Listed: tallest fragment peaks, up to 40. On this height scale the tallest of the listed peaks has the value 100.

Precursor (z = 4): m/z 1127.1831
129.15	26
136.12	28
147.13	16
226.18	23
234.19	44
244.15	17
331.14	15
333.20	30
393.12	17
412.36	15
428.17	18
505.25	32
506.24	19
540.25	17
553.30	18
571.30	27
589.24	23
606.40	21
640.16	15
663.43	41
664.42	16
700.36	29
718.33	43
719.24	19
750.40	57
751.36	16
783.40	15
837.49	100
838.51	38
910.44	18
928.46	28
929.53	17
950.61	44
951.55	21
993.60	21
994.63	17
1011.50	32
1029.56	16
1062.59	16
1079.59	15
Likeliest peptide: unidentified
Precursor neutral mass: 4504.703 Da

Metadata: The origin of the sample is Mus musculus. Mass spectrometer: Orbitrap Fusion Lumos. Fragment masses are of low resolution, good to about 0.5 m/z.